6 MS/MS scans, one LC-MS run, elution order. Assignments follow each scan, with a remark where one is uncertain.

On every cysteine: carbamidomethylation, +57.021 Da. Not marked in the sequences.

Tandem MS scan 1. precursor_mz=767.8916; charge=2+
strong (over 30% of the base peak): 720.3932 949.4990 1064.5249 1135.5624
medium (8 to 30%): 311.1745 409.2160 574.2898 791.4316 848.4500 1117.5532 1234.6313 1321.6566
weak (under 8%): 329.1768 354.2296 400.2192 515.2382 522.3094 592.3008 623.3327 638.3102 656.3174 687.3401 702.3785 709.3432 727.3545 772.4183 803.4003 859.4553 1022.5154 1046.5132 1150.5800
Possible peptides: {"AAASVADTGAPTIFDK": "99%"}
Modifications: none
Ion assignments:
y_6 720.3932
y_7 791.4316
y_8 848.4500
y_9 949.4990
y_10 1064.5249
y_11 1135.5624
y_12 1234.6313
y_13 1321.6566
b_5 400.2192
y_6-H2O 702.3785
y_10-H2O 1046.5132
y_11-H2O 1117.5532
internal PTIFD 574.2898

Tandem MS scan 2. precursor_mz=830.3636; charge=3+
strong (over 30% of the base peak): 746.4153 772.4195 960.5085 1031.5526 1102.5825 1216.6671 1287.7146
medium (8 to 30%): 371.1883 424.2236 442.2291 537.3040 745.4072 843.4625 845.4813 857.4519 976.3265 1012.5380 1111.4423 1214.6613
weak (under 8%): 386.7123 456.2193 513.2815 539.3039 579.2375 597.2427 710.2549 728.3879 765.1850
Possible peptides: unknown

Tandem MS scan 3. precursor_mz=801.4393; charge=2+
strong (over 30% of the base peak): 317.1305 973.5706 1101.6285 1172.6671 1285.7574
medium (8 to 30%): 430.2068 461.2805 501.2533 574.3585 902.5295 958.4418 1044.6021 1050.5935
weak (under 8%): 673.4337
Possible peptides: {"NAMLAGAATGAVLSAVGK": "99%"}
Modifications: none
Ion assignments:
y_5 461.2805
y_6 574.3585
y_7 673.4337
y_10 902.5295
y_11 973.5706
y_12 1044.6021
y_13 1101.6285
y_14 1172.6671
y_15 1285.7574
b_3 317.1305
b_4 430.2068
b_5 501.2533

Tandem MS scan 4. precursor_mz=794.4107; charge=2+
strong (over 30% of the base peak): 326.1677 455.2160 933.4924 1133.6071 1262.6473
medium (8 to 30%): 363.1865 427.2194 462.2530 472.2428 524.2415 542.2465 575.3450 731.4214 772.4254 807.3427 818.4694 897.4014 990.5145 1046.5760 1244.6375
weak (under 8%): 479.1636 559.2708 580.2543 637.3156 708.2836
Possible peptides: {"DPLESIDSGVLVSEK": "99%"}
Modifications: none
Ion assignments:
y_3 363.1865
y_4 462.2530
y_5 575.3450
y_7 731.4214
y_8 818.4694
y_9 933.4924
y_10 1046.5760
y_11 1133.6071
y_12 1262.6473
b_3 326.1677
b_4 455.2160
b_5 542.2465
y_12-H2O 1244.6375
b_5-H2O 524.2415
b_6-H2O 637.3156
a_4 427.2194

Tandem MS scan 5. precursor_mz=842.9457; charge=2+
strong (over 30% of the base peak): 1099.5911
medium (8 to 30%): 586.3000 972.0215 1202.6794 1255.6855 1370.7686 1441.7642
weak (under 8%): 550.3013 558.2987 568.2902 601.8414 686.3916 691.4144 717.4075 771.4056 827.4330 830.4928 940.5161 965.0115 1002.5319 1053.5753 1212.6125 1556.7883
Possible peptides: {"KDWGVPGDLFGALPGR": "90%"}
Modifications: none
Ion assignments:
y_7 717.4075
y_8 830.4928
y_10 1002.5319
y_11 1099.5911
y_11 2+ 550.3013
y_13 1255.6855
y_14 1441.7642
y_15 1556.7883
b_5 586.3000
b_5-H2O 568.2902

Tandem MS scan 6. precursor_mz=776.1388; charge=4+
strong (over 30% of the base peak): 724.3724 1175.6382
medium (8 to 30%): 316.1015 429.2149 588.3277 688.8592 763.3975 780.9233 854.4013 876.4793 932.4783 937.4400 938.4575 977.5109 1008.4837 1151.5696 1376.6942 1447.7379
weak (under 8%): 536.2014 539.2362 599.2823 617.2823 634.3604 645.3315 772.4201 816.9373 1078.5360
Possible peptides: {"VLYDSFEATSLDEALASNPTTLEFDKPK": "90%"}
Modifications: none
Ion assignments:
y_5 634.3604
y_6 763.3975
y_7 876.4793
y_8 977.5109
y_10 1175.6382
y_10 2+ 588.3277
y_11 2+ 645.3315
y_12 1376.6942
y_12 2+ 688.8592
y_13 1447.7379
y_13 2+ 724.3724
y_14 2+ 780.9233
y_17 2+ 938.4575
b_7 854.4013
b_9-H2O 1008.4837

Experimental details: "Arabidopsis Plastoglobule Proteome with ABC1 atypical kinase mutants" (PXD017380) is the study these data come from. Organism(s): Arabidopsis thaliana. Conditions of this sample: strain: Col-0; time: 2.5 weeks growth; medium: soil, 16 hour photoperiod. Proteins were cut into peptides with trypsin. Tandem mass spectra were obtained on Q Exactive.